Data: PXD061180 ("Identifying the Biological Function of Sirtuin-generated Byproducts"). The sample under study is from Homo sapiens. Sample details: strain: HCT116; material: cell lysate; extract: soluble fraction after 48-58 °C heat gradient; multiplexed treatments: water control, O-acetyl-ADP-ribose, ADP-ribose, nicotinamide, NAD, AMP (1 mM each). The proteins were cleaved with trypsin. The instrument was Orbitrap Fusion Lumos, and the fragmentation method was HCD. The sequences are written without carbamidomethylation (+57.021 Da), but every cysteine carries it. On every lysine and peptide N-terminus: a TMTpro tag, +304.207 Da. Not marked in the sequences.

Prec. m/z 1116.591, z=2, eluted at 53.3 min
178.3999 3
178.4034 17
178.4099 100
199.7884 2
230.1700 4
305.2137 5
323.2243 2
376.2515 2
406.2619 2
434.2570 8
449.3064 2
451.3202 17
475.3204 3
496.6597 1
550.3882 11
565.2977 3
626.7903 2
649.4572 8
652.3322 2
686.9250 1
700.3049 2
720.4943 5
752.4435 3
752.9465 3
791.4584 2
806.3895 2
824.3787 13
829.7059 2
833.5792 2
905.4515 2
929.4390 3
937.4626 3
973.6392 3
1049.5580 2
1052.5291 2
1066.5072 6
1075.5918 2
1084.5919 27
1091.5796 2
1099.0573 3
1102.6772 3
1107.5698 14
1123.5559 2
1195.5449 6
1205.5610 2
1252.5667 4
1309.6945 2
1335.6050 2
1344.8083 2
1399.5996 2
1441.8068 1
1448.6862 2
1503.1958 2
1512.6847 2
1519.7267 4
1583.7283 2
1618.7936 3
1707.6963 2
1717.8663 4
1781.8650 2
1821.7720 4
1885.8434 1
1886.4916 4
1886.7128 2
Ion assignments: 451.3202 (y1 +K), 550.3882 (y2 +V), 649.4572 (y3 +V), 720.4943 (y4 +A), 833.5792 (y5 +L), 434.2570 (b1 +E), 565.2977 (b2 +M), 652.3322 (b3 +S), 824.3787 (b5 +GD), 937.4626 (b6 +L), 1066.5072 (b7 +E), 1195.5449 (b8 +E), 1252.5667 (b9 +G), 1399.5996 (b10 +M[Oxidation]), 1512.6847 (b11 +L), 1583.7283 (b12 +A), 1781.8650 (b14 +VV), 973.6392 (y7-64), 1102.6772 (y8-64), 1344.8083 (y10-64), 1335.6050 (b10-64), 1448.6862 (b11-64), 1519.7267 (b12-64), 1618.7936 (b13-64), 1717.8663 (b14-64), 406.2619 (a1), 1084.5919 (p-64(2+)), 305.2137 (intact tag)
Candidate: EMSGDLEEGM[Oxidation]LAVVK
Estimated probability: 99%
Calculated mass: 2231.1675 Da; Share of listed intensity explained: 43%; From protein: Annexin A11 (ANXA11, P50995); Protein's organism: Homo sapiens; Stretches of unproven order: G4-D5